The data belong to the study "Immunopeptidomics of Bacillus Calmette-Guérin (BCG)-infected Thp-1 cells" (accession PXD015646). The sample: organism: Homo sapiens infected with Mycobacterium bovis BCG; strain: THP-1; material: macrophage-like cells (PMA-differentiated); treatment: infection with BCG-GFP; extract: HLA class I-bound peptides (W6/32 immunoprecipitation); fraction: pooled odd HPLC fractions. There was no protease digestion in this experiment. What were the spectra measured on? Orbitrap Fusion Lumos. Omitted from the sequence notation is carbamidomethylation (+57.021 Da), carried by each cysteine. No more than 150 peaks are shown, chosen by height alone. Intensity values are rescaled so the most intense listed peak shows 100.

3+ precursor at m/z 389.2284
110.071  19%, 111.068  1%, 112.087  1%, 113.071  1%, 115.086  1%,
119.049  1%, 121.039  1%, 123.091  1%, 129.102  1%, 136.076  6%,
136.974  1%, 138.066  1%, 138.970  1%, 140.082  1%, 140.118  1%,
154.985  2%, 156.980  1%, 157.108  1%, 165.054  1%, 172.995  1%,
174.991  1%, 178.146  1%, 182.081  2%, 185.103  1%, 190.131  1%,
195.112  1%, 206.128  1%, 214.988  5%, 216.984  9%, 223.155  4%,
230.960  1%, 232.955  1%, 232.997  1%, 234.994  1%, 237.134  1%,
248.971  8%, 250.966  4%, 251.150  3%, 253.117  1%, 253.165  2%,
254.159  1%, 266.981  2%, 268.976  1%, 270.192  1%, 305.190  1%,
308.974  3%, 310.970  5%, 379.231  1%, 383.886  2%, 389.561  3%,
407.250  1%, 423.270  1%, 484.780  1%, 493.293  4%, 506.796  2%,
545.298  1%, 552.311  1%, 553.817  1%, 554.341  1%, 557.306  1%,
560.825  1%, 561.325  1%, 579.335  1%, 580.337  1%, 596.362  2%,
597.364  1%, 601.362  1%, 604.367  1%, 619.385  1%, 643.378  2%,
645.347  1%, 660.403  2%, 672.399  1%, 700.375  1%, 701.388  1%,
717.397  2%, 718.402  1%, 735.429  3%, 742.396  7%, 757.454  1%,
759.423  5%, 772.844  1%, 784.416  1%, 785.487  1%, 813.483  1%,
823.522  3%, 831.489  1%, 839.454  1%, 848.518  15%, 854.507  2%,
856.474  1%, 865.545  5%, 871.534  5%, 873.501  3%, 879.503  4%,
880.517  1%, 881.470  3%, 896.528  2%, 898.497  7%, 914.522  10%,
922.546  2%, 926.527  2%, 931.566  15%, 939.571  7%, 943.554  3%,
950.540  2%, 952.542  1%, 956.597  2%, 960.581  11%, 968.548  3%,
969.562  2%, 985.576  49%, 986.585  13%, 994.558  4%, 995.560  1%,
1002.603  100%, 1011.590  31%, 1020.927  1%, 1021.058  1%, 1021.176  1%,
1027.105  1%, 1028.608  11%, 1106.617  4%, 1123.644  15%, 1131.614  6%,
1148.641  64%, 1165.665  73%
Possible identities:
* HLRPRPRAY (99%)
Mods: none | Formula: C52H84N20O11 | Precursor mass error: +0.5 ppm | Cleavages seen: 7 of 8 | Source protein: Mediator of RNA polymerase II transcription subunit 12 (MED12, Q93074) | Order not shown by the fragments: P4-R5
Interpreted peaks: 110.071 Imm-H, 112.087 Imm-R-NH3, 136.076 Imm-Y, 182.081 y(1), 223.155 a(2), 251.150 b(2), 253.117 y(2), 379.231 b(6)²⁺, 407.250 b(3), 643.378 b(5)-NH3, 645.347 y(5)-NH3, 660.403 b(5), 742.396 y(6)-NH3, 757.454 b(6), 759.423 y(6), 896.528 b(7)-NH3, 898.497 y(7)-NH3, 1011.590 y(8)-NH3, 1028.608 y(8), 1165.665 p